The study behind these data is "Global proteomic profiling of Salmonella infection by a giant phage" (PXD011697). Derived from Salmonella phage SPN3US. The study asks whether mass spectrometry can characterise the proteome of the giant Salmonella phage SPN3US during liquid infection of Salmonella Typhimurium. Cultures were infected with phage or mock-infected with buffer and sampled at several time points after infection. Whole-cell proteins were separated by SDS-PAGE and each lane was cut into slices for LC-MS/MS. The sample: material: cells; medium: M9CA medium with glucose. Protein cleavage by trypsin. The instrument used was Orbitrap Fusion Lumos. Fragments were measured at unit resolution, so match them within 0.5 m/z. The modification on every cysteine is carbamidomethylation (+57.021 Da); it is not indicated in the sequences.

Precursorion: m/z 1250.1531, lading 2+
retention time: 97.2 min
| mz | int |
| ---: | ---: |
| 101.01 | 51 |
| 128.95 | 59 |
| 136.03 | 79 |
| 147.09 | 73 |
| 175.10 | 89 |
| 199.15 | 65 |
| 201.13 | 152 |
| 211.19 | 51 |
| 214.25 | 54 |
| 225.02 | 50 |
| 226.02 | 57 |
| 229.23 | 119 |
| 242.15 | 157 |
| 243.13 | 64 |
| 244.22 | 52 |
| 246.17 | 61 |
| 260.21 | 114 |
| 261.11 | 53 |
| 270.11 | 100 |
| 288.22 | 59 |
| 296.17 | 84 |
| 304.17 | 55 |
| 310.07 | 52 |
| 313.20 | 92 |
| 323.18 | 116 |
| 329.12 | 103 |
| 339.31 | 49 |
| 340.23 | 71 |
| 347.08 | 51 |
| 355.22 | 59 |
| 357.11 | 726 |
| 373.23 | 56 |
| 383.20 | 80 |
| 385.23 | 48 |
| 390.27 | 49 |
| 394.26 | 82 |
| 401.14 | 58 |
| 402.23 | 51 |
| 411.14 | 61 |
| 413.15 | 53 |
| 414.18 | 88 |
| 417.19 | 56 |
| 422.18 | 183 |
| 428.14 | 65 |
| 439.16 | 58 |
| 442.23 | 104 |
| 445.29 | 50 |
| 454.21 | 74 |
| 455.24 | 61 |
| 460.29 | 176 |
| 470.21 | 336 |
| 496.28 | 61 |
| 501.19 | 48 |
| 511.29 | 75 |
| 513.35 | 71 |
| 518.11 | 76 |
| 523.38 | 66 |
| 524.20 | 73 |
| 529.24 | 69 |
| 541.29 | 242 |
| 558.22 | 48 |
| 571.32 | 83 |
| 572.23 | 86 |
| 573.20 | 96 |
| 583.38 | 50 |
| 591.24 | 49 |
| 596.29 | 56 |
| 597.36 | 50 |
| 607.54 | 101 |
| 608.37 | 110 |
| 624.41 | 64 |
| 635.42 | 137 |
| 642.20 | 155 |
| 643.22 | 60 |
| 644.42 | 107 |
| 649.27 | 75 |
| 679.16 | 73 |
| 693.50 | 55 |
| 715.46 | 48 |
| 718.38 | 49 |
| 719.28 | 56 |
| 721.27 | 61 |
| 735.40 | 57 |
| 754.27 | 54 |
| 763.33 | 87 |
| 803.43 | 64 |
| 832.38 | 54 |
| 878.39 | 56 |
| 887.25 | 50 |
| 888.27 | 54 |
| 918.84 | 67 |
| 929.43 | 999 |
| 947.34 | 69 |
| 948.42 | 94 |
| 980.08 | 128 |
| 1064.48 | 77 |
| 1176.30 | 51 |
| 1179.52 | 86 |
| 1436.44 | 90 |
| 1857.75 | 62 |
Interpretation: DIQLATPPQVGEAATEYAALAELK (near certain, 99%)
Modifications: none
Formula: C111H179N27O38
Monoisotopic mass: 2498.2904 Da
Precursor mass error: +0.5 ppm
Matched intensity: 49%
Cleavages seen: 14 of 23
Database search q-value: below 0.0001
Observed mass: 2498.292 Da
Order taken from the database: D1-I2, Q9-A13, A14-E16, A21-E22
Labelled peaks: 147.09 is y1+ | 260.21 is y2+ | 460.29 is y4+ | 573.20 is y5+ | 644.42 is y6+ | 715.46 is y7+ | 878.39 is y8+ | 1179.52 is y11+ | 832.38 is y16++ | 929.43 is y18++ | 980.08 is y19++ | 229.23 is b2+ | 357.11 is b3+ | 470.21 is b4+ | 541.29 is b5+ | 642.20 is b6+ | 242.15 is y2-H2O+ | 211.19 is b2-H2O+ | 340.23 is b3-NH3+ | 523.38 is b5-H2O+ | 524.20 is b5-NH3+ | 624.41 is b6-H2O+ | 721.27 is b7-H2O+ | 201.13 is a2+ | 329.12 is a3+ | 513.35 is a5+ | 442.23 is a4+ or y4-H2O+ | 136.03 is immonium Y | 643.22 is b6+ M+1